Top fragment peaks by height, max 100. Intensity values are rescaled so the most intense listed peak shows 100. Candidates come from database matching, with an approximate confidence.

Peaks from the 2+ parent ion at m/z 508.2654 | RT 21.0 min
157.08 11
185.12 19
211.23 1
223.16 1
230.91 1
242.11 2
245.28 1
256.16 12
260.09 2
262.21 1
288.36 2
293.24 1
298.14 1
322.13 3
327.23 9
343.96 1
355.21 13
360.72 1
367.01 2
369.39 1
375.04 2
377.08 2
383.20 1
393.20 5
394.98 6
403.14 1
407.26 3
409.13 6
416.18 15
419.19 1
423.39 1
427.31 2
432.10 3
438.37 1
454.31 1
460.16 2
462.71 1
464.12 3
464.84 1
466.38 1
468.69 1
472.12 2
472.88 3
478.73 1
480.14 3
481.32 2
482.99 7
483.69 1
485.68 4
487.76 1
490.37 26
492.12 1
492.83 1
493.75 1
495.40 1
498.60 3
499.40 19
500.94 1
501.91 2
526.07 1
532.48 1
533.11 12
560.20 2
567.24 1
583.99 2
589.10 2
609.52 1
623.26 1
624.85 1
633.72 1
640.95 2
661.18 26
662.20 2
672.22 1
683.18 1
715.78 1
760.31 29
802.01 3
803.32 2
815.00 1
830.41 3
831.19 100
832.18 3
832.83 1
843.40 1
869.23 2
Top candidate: ALAVQTGC[Nethylmaleimide]K
Confidence: 0.99
Formula: C43H74N12O14S | Explained intensity: 65% | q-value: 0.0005
Ions assigned: a2 157.08, b2 185.12, b3 256.16, a4 327.23, b4 355.21, y2 375.04, y7++ 416.18, y3 432.10, y8++ 472.88, precursor-H2O++ 499.40, y4 533.11, y5 661.18, y5 isotope 662.20, y6 760.31, y7 831.19, y7 isotope 832.18, b8 869.23

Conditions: Digestion was done with trypsin. Instrument used: Orbitrap Fusion Lumos. Fragmentation used: CID. Fragment tolerance: 0.5 m/z.